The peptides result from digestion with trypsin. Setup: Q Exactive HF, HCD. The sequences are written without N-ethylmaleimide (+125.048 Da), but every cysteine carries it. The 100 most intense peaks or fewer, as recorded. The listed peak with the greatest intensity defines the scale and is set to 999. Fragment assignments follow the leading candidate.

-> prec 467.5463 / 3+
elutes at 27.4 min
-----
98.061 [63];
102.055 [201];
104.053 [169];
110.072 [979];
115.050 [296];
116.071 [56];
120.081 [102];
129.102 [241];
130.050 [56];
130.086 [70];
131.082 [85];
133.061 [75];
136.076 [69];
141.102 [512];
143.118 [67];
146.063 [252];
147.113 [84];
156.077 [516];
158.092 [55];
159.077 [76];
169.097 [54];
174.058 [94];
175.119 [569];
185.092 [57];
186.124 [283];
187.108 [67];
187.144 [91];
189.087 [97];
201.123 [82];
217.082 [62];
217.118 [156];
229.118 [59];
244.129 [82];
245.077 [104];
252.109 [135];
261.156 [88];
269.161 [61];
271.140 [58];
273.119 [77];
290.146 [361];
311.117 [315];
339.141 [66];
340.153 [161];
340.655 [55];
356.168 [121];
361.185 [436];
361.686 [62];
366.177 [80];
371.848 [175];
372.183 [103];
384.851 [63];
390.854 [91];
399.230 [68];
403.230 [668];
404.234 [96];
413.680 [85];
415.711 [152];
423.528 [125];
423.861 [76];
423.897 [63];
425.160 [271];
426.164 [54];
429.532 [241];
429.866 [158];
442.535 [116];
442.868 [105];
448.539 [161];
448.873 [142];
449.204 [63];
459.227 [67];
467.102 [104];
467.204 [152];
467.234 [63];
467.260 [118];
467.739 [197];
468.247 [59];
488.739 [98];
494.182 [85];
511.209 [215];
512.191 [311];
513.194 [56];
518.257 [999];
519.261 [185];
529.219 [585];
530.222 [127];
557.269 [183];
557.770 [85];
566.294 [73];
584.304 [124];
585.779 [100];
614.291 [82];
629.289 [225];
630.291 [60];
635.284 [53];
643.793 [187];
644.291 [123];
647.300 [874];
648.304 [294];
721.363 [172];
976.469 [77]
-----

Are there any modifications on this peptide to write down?
Affirmative: acetylation on the N-terminus and a diglycine remnant of ubiquitin on K5.

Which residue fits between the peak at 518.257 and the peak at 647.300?
Between the peaks lies a gap of 129.043, matching glutamate (E), for which the residue mass is 129.043.

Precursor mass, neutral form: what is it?
1399.617 Da, the result of (m/z minus 1.00728) times 3.

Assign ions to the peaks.
y1+ +R (175.119); y2+ +D (290.146); y3+ +L (403.230); y4+ +D (518.257); y5+ +E (647.300); y7+ +SK(+114.04) (976.469); y7++ (488.739); y9++ +HN (614.291); b1+ +(+42.01)-M (174.058); b2+ +H (311.117); b3+ +N (425.160); b4+ +S (512.191); y1-NH3+ (158.092); y2-NH3+ (273.119); y5-H2O+ (629.289); b4-H2O+ (494.182); a1+ (146.063); internal DL-CO (201.123); internal ED-CO (217.082); internal DL (229.118); internal ED (245.077); internal HN (252.109); internal HNS (339.141); immonium E (102.055); immonium M (104.053); immonium H (110.072); y3+ isotope (404.234); b3+ isotope (426.164); b4+ isotope (513.194); y4+ isotope (519.261); y5-H2O+ isotope (630.291); y5+ isotope (648.304)

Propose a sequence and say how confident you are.
(+42.01)-MHNSK(+114.04)EDLDR 0.99

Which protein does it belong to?
Uncharacterized protein (CELE_W02D7.11, Q8MQH0), residues 1 to 10.

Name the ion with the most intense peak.
m/z: 518.257 | Ion: y4+ | Description: the last 4 residues (DLDR), charge 1+

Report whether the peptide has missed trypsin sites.
Zero.